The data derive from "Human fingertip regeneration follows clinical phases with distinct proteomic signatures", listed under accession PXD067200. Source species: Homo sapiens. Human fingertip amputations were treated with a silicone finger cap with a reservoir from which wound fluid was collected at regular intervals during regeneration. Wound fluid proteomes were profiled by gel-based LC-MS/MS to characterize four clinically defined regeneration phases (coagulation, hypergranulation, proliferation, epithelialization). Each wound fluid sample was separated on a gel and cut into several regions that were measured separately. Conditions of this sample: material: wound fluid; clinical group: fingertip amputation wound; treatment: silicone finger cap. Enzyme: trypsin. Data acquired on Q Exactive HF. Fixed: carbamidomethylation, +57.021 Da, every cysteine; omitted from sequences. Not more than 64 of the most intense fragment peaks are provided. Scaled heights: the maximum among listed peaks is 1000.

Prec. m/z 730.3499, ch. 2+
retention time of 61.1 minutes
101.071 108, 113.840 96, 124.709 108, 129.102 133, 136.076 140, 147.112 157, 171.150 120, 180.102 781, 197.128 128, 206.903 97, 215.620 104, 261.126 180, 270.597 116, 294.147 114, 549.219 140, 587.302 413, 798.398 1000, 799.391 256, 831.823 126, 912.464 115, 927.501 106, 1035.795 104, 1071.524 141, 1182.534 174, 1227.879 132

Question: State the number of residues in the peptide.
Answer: The peptide has 12 residues.

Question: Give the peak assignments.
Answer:
- y(1) +K, 147.112
- y(5), 587.302
- y(7) +PN, 798.398
- y(9) +CL, 1071.524
- b(2) +LM[+15.9949], 261.126
- b(4) +QC, 549.219
- y(1)-H2O, 129.102
- y(10)-NH3, 1182.534
- b(2)-CH4SO, 197.128
- imm Q, 101.071

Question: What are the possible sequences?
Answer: LM[+15.9949]QCLPNPEDVK [99%]

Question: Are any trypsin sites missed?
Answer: None.

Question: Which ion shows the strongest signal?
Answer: Identity of m/z 798.398: y(7) - the last 7 residues (PNPEDVK), charge 1+.